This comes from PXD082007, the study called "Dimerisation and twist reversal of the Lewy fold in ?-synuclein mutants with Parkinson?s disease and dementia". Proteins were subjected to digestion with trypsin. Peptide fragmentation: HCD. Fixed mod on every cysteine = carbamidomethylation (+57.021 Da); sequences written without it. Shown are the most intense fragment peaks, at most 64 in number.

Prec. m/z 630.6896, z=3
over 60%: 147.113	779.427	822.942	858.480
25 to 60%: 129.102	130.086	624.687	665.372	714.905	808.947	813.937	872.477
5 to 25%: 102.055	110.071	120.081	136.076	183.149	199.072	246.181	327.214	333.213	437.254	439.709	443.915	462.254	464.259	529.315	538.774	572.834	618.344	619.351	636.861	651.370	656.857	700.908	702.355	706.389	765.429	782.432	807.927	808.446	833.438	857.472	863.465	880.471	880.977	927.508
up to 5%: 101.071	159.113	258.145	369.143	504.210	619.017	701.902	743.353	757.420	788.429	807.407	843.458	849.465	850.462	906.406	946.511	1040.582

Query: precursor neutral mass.
Result 1889.047 Da; calc: (m/z − 1.00728) × 3.

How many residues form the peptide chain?
Its length is 18 residues.

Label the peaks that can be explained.
147.113,y1 +K
246.181,y2 +V
333.213,y3 +S
462.254,y4 +E
618.344,y6 +GV
833.438,y8 +SQ
946.511,y9 +L
782.432,y15++
327.214,b3 +LGR
437.254,b8++
529.315,b10++ +AL
572.834,b11++ +S
636.861,b12++ +Q
665.372,b13++ +G
714.905,b14++ +V
779.427,b15++ +E
822.942,b16++ +S
872.477,b17++ +V
129.102,y1-H2O
130.086,y1-NH3
880.471,y17-NH3++
927.508,b9-NH3
464.259,b9-NH3++
656.857,b13-NH3++
706.389,b14-NH3++
813.937,b16-H2O++
863.465,b17-H2O++
624.687,precursor-H2O+++
101.071,imm. Q
102.055,imm. E
120.081,imm. F
880.977,y17-NH3++ isotope

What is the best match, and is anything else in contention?
LGRTAAFRALSQGVESVK, probability 99%

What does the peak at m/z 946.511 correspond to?
m/z 946.511 is y9: the last 9 residues (LSQGVESVK), charge 1+.

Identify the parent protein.
Mitochondrial import inner membrane translocase subunit TIM44 (TIMM44, O43615), residues 170 to 187.